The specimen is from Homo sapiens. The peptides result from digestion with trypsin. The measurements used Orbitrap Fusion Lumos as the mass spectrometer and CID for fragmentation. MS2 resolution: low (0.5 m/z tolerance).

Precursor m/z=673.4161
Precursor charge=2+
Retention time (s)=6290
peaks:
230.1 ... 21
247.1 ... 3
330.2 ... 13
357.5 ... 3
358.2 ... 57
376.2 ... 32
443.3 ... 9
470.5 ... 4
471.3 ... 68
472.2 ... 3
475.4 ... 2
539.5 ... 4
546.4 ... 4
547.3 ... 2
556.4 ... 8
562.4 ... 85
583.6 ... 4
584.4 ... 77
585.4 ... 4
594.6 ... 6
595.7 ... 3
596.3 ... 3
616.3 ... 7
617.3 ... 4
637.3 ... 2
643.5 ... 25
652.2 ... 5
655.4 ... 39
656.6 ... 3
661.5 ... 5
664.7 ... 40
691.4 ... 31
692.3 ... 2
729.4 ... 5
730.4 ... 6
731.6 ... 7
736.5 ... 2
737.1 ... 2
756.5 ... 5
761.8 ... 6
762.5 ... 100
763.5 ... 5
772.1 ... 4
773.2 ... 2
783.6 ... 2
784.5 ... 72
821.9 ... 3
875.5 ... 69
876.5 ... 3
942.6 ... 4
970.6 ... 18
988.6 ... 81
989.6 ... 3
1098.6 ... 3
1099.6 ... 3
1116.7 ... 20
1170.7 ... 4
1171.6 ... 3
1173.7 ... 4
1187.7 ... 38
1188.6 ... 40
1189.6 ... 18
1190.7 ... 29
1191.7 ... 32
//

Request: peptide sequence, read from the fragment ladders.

The precursor's neutral mass is 1344.818 Da, given m/z 673.4161 and charge 2+.

y series, reading in from the C-terminus, initial value water plus a proton (19.018):
y1 376.2: +357.2 = K(+229.16)
y2 562.4: +186.2 = W
y3 691.4: +129.0 = E
y4 762.5: +71.1 = A
y5 875.5: +113.0 = L/I
y6 988.6: +113.1 = L/I
Step from the last y ion to MH+: 357.2 = Q with the terminal +229.16

b series, read from the N-terminus, beginning at a proton (1.007):
b1 358.2: +357.2 = Q with the terminal +229.16
b2 471.3: +113.1 = L/I
b3 584.4: +113.1 = L/I
b4 655.4: +71.0 = A
b5 784.5: +129.1 = E
b6 970.6: +186.1 = W
Final b -> MH+ less water: 357.2 = K(+229.16)

The assignment is [TMT6plex]-QLIAEWK[TMT6plex], and calculation gives its mass as 1344.817 Da. The masses do not tell L from I, so that choice is not read from the ladders.

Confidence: 0.99
Assigned peaks:
a1 330.2
b1 358.2
y1 376.2
a2 443.3
b2 471.3
b2 isotope 472.2
a3 556.4
y2 562.4
b3 584.4
b3 isotope 585.4
b4-H2O 637.3
b4 655.4
b4 isotope 656.6
prec-H2O++ 664.7
y3 691.4
y3 isotope 692.3
a5 756.5
y4 762.5
y4 isotope 763.5
b5 784.5
y5 875.5
y5 isotope 876.5
a6 942.6
b6 970.6
y6 988.6
y6 isotope 989.6